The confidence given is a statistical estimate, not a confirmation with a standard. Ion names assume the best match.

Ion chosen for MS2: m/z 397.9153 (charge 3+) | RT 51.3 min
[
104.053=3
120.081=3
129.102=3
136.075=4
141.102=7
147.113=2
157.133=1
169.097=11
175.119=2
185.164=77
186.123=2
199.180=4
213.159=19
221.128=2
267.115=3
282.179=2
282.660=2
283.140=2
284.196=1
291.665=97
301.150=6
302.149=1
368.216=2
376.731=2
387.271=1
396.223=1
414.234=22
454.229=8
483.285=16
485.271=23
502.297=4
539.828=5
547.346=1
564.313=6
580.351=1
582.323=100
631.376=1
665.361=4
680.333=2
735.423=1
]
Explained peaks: 175.119: y1 +R, 376.731: y7(2+), 483.285: y10(2+) +GGV, 539.828: y11(2+) +L, 284.196: b3 +LLG, 735.423: y7-NH3, 368.216: y7-NH3(2+), 199.180: a2
Best candidate: LLGGVPGVRPAR, probability 90%
Formula: C53H94N18O13
Error: -0.6 ppm
Matched intensity: 7%
Backbone bonds with an ion: 5 of 11
Neutral mass: 1190.724 Da

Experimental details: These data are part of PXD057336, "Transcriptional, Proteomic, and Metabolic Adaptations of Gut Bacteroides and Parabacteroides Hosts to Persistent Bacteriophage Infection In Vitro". Digestion of the proteins employed trypsin. Spectra were acquired by HCD fragmentation; the instrument was Orbitrap Exploris 480.